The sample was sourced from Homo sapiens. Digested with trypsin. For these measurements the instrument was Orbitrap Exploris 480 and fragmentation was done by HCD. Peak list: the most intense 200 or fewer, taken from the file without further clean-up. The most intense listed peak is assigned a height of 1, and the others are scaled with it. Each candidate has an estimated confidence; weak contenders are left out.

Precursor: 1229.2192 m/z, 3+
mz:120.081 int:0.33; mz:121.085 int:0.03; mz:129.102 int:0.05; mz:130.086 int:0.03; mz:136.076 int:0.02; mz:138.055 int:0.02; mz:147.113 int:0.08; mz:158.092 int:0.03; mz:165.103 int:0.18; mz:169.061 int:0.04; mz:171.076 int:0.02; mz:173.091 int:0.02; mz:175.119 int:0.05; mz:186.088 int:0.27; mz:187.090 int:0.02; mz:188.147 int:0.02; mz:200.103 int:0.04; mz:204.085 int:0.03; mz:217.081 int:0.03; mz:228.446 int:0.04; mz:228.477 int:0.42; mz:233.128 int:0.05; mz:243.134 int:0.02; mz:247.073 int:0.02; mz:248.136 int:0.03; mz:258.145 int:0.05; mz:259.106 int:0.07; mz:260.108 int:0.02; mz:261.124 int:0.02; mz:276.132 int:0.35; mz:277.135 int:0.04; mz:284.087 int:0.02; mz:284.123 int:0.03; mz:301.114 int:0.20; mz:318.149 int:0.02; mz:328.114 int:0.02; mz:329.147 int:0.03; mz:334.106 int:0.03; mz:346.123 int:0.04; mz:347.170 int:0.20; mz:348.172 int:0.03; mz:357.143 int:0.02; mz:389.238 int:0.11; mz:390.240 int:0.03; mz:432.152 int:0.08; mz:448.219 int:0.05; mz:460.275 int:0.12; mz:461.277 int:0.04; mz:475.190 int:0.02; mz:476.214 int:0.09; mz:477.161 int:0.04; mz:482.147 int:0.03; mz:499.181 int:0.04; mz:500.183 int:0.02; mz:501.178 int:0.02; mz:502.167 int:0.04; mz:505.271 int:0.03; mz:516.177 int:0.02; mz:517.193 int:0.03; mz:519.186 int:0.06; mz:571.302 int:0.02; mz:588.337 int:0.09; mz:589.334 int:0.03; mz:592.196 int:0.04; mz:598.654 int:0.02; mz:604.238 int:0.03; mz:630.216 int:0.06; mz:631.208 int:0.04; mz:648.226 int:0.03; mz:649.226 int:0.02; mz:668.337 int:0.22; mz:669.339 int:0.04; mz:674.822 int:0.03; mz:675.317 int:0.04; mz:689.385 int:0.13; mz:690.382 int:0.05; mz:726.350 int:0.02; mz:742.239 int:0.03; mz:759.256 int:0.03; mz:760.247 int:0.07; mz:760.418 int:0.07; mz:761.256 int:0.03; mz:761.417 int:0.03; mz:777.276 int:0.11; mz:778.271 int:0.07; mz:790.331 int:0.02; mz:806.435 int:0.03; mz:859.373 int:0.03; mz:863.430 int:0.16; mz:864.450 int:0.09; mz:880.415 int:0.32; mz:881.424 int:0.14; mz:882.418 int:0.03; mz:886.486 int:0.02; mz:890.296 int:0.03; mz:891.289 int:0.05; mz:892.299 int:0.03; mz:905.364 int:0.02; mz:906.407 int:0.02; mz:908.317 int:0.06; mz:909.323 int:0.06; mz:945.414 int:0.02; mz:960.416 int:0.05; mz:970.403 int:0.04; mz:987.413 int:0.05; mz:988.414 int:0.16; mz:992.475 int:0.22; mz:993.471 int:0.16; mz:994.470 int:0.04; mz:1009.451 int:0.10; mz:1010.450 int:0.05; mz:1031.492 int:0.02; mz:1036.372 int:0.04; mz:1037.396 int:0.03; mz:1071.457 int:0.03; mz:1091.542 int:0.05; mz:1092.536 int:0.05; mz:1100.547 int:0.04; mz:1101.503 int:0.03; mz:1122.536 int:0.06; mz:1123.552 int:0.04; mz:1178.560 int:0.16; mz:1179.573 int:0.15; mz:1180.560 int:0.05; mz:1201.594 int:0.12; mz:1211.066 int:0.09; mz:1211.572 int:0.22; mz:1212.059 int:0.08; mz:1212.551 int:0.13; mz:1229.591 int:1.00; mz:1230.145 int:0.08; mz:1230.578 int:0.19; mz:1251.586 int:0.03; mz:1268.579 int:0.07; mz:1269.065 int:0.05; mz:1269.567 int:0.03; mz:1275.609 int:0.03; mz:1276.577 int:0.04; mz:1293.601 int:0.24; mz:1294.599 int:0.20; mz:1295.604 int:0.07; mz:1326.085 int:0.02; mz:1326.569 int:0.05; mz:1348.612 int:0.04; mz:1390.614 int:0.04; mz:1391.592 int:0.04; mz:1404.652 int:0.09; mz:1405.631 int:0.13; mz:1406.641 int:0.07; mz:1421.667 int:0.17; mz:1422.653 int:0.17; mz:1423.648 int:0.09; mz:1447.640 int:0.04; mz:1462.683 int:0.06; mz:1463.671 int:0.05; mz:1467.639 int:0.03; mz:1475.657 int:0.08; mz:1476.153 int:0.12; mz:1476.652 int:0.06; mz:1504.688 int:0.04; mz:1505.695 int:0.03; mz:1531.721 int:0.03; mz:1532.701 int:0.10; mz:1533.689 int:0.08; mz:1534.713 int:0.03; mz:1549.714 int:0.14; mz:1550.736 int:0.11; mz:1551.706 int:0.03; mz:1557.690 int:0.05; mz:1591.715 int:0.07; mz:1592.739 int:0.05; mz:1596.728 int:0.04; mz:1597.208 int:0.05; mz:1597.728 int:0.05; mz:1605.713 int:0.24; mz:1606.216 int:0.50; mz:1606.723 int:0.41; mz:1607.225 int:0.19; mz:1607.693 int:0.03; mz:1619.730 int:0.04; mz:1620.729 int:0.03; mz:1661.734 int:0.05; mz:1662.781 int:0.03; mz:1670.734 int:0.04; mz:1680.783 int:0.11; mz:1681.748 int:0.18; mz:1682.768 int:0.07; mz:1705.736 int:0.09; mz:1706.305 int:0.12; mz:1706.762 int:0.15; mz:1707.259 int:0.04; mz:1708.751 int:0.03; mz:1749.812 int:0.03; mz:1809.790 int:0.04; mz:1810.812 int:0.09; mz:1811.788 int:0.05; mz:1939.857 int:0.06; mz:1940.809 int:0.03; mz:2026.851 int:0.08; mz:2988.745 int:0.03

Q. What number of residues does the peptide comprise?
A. Its length is 34 residues.

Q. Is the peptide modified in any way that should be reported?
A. Modifications to report: none.

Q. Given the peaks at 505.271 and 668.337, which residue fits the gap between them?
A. A gap of 163.066 fits tyrosine (Y), residue mass 163.063.

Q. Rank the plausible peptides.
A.
- FQAEPYGLEDDTRSLAADDEGGPELEPDYGTATR: 99%

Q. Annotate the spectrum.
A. [(1606.22, "y30²⁺ 13C"), (1606.72, "y30²⁺ 13C2"), (276.13, "b2"), (120.08, "imm(F)"), (880.42, "y8"), (1605.71, "y30²⁺"), (1211.57, "y23²⁺ 13C"), (668.34, "y6"), (347.17, "b3"), (1607.23, "y30²⁺ 13C3"), (165.10, "y3-H2O²⁺"), (1706.76, "y16"), (881.42, "y8 13C"), (1405.63, "y13"), (1476.15, "y28²⁺ 13C"), (1009.45, "y9"), (476.21, "b4"), (1211.07, "y23²⁺"), (1705.74, "b32²⁺"), (1475.66, "y28²⁺"), (1591.72, "y15"), (1268.58, "y24²⁺"), (1406.64, "y13 13C"), (259.11, "b2-NH3"), (1476.65, "y28²⁺ 13C2"), (1122.54, "y10"), (1462.68, "y14"), (1010.45, "y9 13C"), (1597.21, "y30-NH3²⁺"), (175.12, "y1"), (1661.73, "b31-NH3²⁺"), (448.22, "a4"), (1619.73, "b30²⁺"), (277.14, "b2 13C"), (1348.61, "y12"), (669.34, "y6 13C"), (1504.69, "b13-H2O"), (1390.61, "y26²⁺"), (1596.73, "y30-H2O²⁺"), (1505.70, "b13-H2O 13C"), (329.15, "internal QAE"), (158.09, "y1-NH3"), (1251.59, "y11"), (348.17, "b3 13C"), (505.27, "y5"), (248.14, "a2"), (674.82, "y12²⁺"), (121.09, "imm(F) 13C"), (284.12, "internal GPE"), (1326.09, "y25²⁺"), (260.11, "b2-NH3 13C"), (136.08, "imm(Y)")]